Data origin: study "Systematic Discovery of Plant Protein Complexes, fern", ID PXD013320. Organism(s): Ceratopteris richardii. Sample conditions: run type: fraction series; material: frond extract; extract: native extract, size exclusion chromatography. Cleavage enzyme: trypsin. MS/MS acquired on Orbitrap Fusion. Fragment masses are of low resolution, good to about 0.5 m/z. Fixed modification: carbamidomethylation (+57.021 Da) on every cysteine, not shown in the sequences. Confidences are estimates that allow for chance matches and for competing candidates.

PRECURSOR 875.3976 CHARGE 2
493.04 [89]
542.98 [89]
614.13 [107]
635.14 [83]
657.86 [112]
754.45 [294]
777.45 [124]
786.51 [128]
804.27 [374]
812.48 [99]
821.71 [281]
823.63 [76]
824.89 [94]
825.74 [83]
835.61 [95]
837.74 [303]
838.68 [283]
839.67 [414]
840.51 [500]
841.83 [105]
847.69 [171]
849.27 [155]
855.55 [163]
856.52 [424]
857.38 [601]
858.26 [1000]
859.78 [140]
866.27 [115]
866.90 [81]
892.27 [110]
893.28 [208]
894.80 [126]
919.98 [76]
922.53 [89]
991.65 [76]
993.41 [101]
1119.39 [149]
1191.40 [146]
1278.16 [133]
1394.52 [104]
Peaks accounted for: {"b9": 858.26, "y10": 1119.39, "y7": 777.45, "prec-H2O²⁺": 866.27, "y8": 892.27, "b7-NH3": 614.13, "b6-NH3": 542.98, "y9": 991.65}
Peptide: ENTGASAQVDSPTDTTR (90%)
Precursor mass error: -0.4 ppm | Order not shown by the fragments: E1-A7, S11-R17